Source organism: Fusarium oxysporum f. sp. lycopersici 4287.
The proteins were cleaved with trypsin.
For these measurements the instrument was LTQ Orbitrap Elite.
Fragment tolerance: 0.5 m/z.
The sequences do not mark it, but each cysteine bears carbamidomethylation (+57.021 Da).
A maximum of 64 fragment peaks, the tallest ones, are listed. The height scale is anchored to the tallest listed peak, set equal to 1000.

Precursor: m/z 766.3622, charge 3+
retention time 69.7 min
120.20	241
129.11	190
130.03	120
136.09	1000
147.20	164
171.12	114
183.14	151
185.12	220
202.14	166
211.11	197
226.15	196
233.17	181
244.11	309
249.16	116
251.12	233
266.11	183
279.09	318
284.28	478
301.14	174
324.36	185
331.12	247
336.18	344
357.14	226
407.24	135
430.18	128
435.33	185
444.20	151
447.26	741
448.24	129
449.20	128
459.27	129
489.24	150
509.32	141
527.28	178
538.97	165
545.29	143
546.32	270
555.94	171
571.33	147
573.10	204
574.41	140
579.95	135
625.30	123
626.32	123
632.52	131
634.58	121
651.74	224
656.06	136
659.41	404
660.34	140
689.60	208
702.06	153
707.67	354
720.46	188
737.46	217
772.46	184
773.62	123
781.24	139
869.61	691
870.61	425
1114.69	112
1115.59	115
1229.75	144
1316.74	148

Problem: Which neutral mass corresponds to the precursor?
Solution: With 1.00728 as the proton mass, (m/z − 1.00728) × 3 = 2296.065 Da.

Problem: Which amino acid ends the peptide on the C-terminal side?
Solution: It is lysine (K).

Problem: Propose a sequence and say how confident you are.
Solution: YDGASNEFPSDGSTPLLVYHK
Match confidence: very high, 99%

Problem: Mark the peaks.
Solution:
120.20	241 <imm(F)>
129.11	190 <y1-H2O>
130.03	120 <?>
136.09	1000 <imm(Y)>
147.20	164 <y1>
171.12	114 <?>
183.14	151 <?>
185.12	220 <?>
202.14	166 <?>
211.11	197 <?>
226.15	196 <?>
233.17	181 <?>
244.11	309 <?>
249.16	116 <?>
251.12	233 <a2>
266.11	183 <?>
279.09	318 <b2>
284.28	478 <y2>
301.14	174 <?>
324.36	185 <?>
331.12	247 <?>
336.18	344 <b3>
357.14	226 <?>
407.24	135 <b4>
430.18	128 <?>
435.33	185 <y7^2>
444.20	151 <?>
447.26	741 <y3>
448.24	129 <y3 13C>
449.20	128 <?>
459.27	129 <?>
489.24	150 <?>
509.32	141 <?>
527.28	178 <?>
538.97	165 <?>
545.29	143 <?>
546.32	270 <y4>
555.94	171 <?>
571.33	147 <?>
573.10	204 <?>
574.41	140 <?>
579.95	135 <?>
625.30	123 <?>
626.32	123 <?>
632.52	131 <?>
634.58	121 <?>
651.74	224 <?>
656.06	136 <?>
659.41	404 <y5>
660.34	140 <y5 13C>
689.60	208 <?>
702.06	153 <?>
707.67	354 <y13^2>
720.46	188 <?>
737.46	217 <b7>
772.46	184 <y6>
773.62	123 <?>
781.24	139 <y14^2>
869.61	691 <y7>
870.61	425 <y7 13C>
1114.69	112 <y10>
1115.59	115 <?>
1229.75	144 <y11>
1316.74	148 <y12>

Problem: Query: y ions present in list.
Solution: y1, y2, y3, y4, y5, y6, y7, y10, y11, y12, y13 and y14.

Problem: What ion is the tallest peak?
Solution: m/z 136.09 = imm(Y); the immonium ion of tyrosine.

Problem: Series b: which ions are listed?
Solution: b2, b3, b4 and b7.